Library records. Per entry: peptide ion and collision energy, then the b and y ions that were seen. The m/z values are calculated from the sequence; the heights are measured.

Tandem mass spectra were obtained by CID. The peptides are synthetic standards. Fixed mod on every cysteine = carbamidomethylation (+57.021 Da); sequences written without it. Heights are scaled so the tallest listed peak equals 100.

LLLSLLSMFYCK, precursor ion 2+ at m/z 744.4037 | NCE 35
227.175 = 7 "b2+" / 307.143 = 7 "y2+" /
340.259 = 12 "b3+" / 418.177 = 7 "y6++" /
427.292 = 14 "b4+" / 470.207 = 51 "y3+" /
474.720 = 7 "y7++" / 531.262 = 16 "y8++" /
540.376 = 28 "b5+" / 617.275 = 53 "y4+" /
631.320 = 49 "y10++" / 653.460 = 40 "b6+" /
687.862 = 16 "y11++" / 835.348 = 100 "y6+" /
871.532 = 14 "b8+" / 948.432 = 81 "y7+" /
1018.601 = 19 "b9+" / 1061.516 = 21 "y8+" /
1148.548 = 37 "y9+" / 1181.664 = 12 "b10+" /
1261.632 = 28 "y10+" / 1341.695 = 14 "b11+"

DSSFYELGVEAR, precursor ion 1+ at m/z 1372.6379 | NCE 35
531.289 = 1 "y5+" / 644.373 = 11 "y6+" /
773.415 = 1 "y7+" / 936.479 = 2 "y8+" /
1083.547 = 3 "y9+" / 1170.579 = 4 "y10+" /
1257.611 = 100 "y11+"

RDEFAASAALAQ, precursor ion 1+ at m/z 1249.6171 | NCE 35
401.178 = 9 "b3+" / 548.246 = 4 "b4+" /
619.283 = 6 "b5+" / 690.321 = 8 "b6+" /
777.353 = 7 "b7+" / 848.390 = 9 "b8+" /
919.427 = 15 "b9+" / 978.489 = 1 "y10+" /
1032.511 = 35 "b10+" / 1103.548 = 100 "b11+"

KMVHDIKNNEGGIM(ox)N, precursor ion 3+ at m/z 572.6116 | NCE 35
280.096 = 6 "y2+" / 359.211 = 2 "b3+" /
362.694 = 2 "b6++" / 426.742 = 1 "b7++" /
483.763 = 1 "b8++" / 496.270 = 28 "b4+" /
507.223 = 7 "y5+" / 540.785 = 4 "b9++" /
553.269 = 1 "y10++" / 605.306 = 6 "b10++" /
611.297 = 3 "b5+" / 633.817 = 4 "b11++" /
662.327 = 6 "b12++" / 679.312 = 1 "y12++" /
718.869 = 39 "b13++" / 724.381 = 3 "b6+" /
728.846 = 2 "y13++" / 792.387 = 100 "b14++" /
794.366 = 5 "y14++"

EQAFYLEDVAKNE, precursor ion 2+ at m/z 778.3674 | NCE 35
258.108 = 7 "b2+" / 262.103 = 44 "y2+" /
329.146 = 11 "b3+" / 390.198 = 56 "y3+" /
459.232 = 19 "y8++" / 461.235 = 63 "y4+" /
476.214 = 11 "b4+" / 540.764 = 7 "y9++" /
560.304 = 44 "y5+" / 614.298 = 7 "y10++" /
639.277 = 33 "b5+" / 647.819 = 15 "b11++" /
649.817 = 7 "y11++" / 675.331 = 78 "y6+" /
704.841 = 63 "b12++" / 713.846 = 7 "y12++" /
752.361 = 41 "b6+" / 804.373 = 78 "y7+" /
881.404 = 26 "b7+" / 917.457 = 93 "y8+" /
996.431 = 19 "b8+" / 1080.521 = 100 "y9+" /
1095.499 = 59 "b9+" / 1166.536 = 93 "b10+" /
1227.589 = 37 "y10+" / 1294.631 = 81 "b11+" /
1298.626 = 48 "y11+"

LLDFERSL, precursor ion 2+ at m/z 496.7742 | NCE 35
219.134 = 2 "y2+" / 227.175 = 26 "b2+" /
342.202 = 14 "b3+" / 375.235 = 7 "y3+" /
383.690 = 1 "y6++" / 431.227 = 7 "b7++" /
440.232 = 2 "y7++" / 489.271 = 1 "b4+" /
504.278 = 11 "y4+" / 618.313 = 2 "b5+" /
651.346 = 19 "y5+" / 766.373 = 100 "y6+" /
774.414 = 3 "b6+" / 861.446 = 3 "b7+" /
879.457 = 5 "y7+"

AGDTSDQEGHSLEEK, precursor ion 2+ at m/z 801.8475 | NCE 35
276.155 = 22 "y2+" / 345.140 = 8 "b4+" /
405.198 = 13 "y3+" / 432.173 = 4 "b5+" /
499.694 = 2 "b10++" / 518.282 = 17 "y4+" /
543.210 = 2 "b11++" / 547.199 = 21 "b6+" /
586.265 = 11 "y10++" / 599.752 = 2 "b12++" /
605.314 = 73 "y5+" / 629.781 = 18 "y11++" /
664.273 = 3 "b13++" / 675.258 = 8 "b7+" /
680.305 = 100 "y12++" / 728.795 = 17 "b14++" /
737.818 = 40 "y13++" / 742.373 = 24 "y6+" /
766.329 = 18 "y14++" / 861.322 = 7 "b9+" /
928.437 = 39 "y8+" / 998.381 = 53 "b10+" /
1056.496 = 42 "y9+" / 1085.413 = 25 "b11+" /
1171.523 = 36 "y10+" / 1198.497 = 28 "b12+" /
1258.555 = 22 "y11+" / 1327.540 = 67 "b13+" /
1359.602 = 1 "y12+" / 1456.582 = 29 "b14+" /
1474.629 = 6 "y13+"

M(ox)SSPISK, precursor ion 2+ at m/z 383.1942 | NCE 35
147.113 = 14 "y1+" / 222.644 = 12 "y4++" /
234.145 = 82 "y2+" / 235.075 = 69 "b2+" /
266.160 = 8 "y5++" / 322.107 = 11 "b3+" /
347.229 = 10 "y3+" / 419.159 = 12 "b4+" /
444.282 = 71 "y4+" / 531.314 = 100 "y5+" /
532.244 = 43 "b5+" / 618.346 = 45 "y6+" /
619.276 = 18 "b6+"

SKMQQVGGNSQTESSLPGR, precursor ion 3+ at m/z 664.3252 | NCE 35
216.134 = 4 "b2+" / 232.140 = 2 "y2+" /
329.193 = 100 "y3+" / 423.719 = 2 "y8++" /
442.277 = 30 "y4+" / 475.233 = 9 "b4+" /
487.749 = 6 "y9++" / 509.243 = 9 "b10++" /
529.309 = 47 "y5+" / 531.265 = 2 "y10++" /
573.272 = 19 "b11++" / 588.286 = 4 "y11++" /
603.292 = 19 "b5+" / 616.341 = 100 "y6+" /
623.796 = 26 "b12++" / 645.308 = 34 "y13++" /
688.317 = 28 "b13++" / 694.842 = 15 "y14++" /
702.360 = 47 "b6+" / 731.833 = 23 "b14++" /
745.384 = 43 "y7+" / 758.871 = 6 "y15++" /
759.382 = 15 "b7+" / 775.349 = 15 "b15++" /
816.403 = 40 "b8+" / 822.900 = 43 "y16++" /
831.891 = 43 "b16++" / 846.432 = 49 "y8+" /
888.421 = 13 "y17++" / 930.446 = 13 "b9+" /
974.490 = 6 "y9+" / 1017.478 = 6 "b10+" /
1061.522 = 4 "y10+" / 1145.537 = 6 "b11+"

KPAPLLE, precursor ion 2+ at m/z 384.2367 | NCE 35
148.060 = 47 "y1+" / 226.155 = 10 "b2+" /
261.145 = 16 "y2+" / 297.192 = 8 "b3+" /
310.710 = 12 "b6++" / 374.229 = 1 "y3+" /
471.281 = 7 "y4+" / 507.329 = 25 "b5+" /
542.318 = 10 "y5+" / 620.413 = 100 "b6+"

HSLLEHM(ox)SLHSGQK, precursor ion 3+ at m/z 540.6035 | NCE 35
225.098 = 14 "b2+" / 290.658 = 2 "b5++" /
332.193 = 2 "y3+" / 359.188 = 31 "b6++" /
419.225 = 12 "y4+" / 432.705 = 36 "b7++" /
451.266 = 5 "b4+" / 452.221 = 19 "y8++" /
476.221 = 17 "b8++" / 520.751 = 45 "y9++" /
532.763 = 36 "b9++" / 556.284 = 19 "y5+" /
580.309 = 19 "b5+" / 585.272 = 7 "y10++" /
601.293 = 7 "b10++" / 641.814 = 19 "y11++" /
644.809 = 5 "b11++" / 669.368 = 12 "y6+" /
673.320 = 5 "b12++" / 698.356 = 60 "y12++" /
717.368 = 10 "b6+" / 737.349 = 40 "b13++" /
741.872 = 100 "y13++" / 756.400 = 38 "y7+" /
903.435 = 14 "y8+" / 1064.519 = 2 "b9+"

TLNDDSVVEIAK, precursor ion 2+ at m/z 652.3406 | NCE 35
215.139 = 12 "b2+" / 218.150 = 5 "y2+" /
329.182 = 2 "b3+" / 331.234 = 5 "y3+" /
444.209 = 5 "b4+" / 460.277 = 16 "y4+" /
545.275 = 20 "y10++" / 559.345 = 22 "y5+" /
601.817 = 6 "y11++" / 658.413 = 3 "y6+" /
745.445 = 18 "y7+" / 844.405 = 4 "b8+" /
860.472 = 18 "y8+" / 973.447 = 3 "b9+" /
975.499 = 21 "y9+" / 1086.531 = 5 "b10+" /
1089.542 = 100 "y10+" / 1157.568 = 2 "b11+"